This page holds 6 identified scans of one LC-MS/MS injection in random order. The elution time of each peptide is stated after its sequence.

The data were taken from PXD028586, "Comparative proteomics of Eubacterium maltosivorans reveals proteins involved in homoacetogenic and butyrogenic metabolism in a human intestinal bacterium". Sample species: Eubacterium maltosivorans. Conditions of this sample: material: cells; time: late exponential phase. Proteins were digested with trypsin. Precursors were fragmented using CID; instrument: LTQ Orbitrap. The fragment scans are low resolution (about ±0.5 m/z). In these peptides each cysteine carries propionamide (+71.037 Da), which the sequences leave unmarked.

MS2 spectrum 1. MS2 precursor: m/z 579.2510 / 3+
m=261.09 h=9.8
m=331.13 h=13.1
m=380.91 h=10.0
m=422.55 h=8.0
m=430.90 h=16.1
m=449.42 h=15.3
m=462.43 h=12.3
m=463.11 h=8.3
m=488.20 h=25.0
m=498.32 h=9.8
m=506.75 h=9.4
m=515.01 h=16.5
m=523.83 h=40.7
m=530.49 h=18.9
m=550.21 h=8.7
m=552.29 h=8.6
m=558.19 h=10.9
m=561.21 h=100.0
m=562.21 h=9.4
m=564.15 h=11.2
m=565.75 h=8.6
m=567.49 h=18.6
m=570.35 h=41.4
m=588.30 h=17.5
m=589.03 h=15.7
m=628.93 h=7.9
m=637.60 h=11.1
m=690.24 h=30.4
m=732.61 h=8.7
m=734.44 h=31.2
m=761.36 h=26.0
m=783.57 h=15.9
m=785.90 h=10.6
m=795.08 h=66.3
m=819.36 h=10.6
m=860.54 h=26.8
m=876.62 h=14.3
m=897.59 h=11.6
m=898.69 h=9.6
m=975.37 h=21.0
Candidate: MERENAEDAEVKDAE (0.99)
Labelled peaks:
561.21 y5
690.24 y6
761.36 y7
261.09 b2
860.54 b7
430.90 b7^2+
975.37 b8
488.20 b8^2+
523.83 b9^2+
588.30 b10^2+
506.75 b13^3+
795.08 b14^2+
422.55 b7-17^2+
628.93 b11-18^2+
785.90 b14-18^2+
462.43 y4 or b12-18^3+
562.21 y5 isotope
RT (min): 13.8

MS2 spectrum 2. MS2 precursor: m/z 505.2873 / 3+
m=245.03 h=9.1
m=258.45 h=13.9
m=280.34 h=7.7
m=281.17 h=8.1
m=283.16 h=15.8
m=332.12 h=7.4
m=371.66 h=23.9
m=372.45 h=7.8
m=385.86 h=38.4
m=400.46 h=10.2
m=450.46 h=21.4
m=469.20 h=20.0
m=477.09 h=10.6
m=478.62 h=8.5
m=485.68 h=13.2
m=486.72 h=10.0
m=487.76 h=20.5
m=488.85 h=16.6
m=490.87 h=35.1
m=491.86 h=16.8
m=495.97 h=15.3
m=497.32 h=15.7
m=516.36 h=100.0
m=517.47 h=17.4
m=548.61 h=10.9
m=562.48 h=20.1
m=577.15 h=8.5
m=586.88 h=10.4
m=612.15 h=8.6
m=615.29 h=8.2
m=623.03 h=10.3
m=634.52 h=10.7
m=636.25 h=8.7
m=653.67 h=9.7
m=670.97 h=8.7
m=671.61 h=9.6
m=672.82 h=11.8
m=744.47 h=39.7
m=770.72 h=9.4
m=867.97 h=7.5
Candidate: KKDGEIVEVPMLR (0.99)
Labelled peaks:
516.36 y4
615.29 y5
744.47 y6
385.86 b7^2+
450.46 b8^2+
548.61 b10^2+
490.87 b9-18^2+
517.47 y4 isotope
RT (min): 65.1

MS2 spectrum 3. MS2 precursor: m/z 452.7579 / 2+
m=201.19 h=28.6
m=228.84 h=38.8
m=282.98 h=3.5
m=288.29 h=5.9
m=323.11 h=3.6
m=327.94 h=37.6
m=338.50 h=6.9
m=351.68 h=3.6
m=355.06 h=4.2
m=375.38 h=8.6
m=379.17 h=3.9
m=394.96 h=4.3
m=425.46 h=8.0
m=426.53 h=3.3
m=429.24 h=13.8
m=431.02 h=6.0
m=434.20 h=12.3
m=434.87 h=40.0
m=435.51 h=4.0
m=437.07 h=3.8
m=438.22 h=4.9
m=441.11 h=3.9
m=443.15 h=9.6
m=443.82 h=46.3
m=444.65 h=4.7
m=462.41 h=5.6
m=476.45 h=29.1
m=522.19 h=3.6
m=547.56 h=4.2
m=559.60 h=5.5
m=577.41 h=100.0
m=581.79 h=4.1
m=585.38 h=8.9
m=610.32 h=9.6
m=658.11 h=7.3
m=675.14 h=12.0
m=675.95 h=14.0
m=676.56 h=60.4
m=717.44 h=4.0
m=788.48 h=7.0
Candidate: DLVTTSIR (0.99)
Labelled peaks:
288.29 y2
375.38 y3
476.45 y4
577.41 y5
676.56 y6
429.24 b4
201.19 a2
443.82 precursor-18^2+
RT (min): 38.4

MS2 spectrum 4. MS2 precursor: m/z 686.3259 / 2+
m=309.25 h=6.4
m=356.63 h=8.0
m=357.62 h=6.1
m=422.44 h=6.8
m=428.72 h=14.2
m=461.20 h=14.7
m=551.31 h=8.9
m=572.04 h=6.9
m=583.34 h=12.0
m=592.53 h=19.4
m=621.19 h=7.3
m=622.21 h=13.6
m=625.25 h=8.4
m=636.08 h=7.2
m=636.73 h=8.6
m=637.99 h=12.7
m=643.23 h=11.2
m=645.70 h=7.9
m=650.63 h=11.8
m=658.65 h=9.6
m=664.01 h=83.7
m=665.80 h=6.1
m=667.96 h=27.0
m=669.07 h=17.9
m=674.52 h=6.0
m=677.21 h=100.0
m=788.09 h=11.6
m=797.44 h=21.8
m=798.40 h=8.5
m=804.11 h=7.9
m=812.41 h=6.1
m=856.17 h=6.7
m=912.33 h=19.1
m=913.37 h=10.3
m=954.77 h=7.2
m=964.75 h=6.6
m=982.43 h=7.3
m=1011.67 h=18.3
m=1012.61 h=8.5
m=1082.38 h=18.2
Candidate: TSTAVDMDEFKK (0.99)
Labelled peaks:
422.44 y3
551.31 y4
797.44 y6
912.33 y7
1011.67 y8
1082.38 y9
592.53 y10^2+
636.08 y11^2+
677.21 precursor-18^2+
798.40 y6 isotope
913.37 y7 isotope
1012.61 y8 isotope
RT (min): 37.2

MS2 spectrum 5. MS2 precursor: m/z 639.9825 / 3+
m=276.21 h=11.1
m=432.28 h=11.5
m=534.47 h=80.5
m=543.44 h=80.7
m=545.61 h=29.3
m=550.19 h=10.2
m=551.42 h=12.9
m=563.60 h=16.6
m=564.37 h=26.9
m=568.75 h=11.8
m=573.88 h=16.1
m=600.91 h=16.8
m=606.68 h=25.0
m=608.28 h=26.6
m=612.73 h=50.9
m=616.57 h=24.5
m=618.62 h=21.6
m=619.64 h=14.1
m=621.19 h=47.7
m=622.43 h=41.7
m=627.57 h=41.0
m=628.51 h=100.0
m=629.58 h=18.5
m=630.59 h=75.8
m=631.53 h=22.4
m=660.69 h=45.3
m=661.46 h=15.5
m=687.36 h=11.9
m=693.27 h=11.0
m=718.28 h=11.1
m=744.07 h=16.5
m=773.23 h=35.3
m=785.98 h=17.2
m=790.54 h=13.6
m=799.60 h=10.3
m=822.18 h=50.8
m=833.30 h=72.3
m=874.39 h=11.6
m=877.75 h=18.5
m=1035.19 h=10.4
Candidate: M[Oxidation]QSNKIDPNTLDLQER (0.99)
Labelled peaks:
432.28 y3
545.61 y4
660.69 y5
773.23 y6
874.39 y7
543.44 y9^2+
600.91 y10^2+
822.18 y14^2+
276.21 b2
718.28 b6
833.30 b7
687.36 b12^2+
744.07 b13^2+
564.37 b10-18^2+
RT (min): 47.9

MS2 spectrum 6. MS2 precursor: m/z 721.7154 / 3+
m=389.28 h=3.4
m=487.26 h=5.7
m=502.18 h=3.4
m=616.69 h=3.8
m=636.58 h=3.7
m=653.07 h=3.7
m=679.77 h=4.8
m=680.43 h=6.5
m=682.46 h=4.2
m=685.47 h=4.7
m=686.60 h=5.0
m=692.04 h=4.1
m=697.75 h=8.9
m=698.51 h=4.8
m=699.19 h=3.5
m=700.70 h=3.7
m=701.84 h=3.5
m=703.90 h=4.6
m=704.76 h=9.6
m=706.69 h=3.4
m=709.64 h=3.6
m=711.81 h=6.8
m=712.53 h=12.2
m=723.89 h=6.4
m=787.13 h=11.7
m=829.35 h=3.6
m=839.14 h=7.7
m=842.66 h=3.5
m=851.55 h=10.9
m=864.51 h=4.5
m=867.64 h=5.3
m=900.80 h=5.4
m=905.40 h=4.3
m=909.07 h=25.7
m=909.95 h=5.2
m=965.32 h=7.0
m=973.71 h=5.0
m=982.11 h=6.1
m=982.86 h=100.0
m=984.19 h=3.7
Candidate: AKFDELTSGLVRETEGPVSK (0.99)
Labelled peaks:
487.26 y5
636.58 y12^2+
787.13 y15^2+
851.55 y16^2+
909.07 y17^2+
982.86 y18^2+
723.89 b13^2+
839.14 b15^2+
867.64 b16^2+
RT (min): 84.1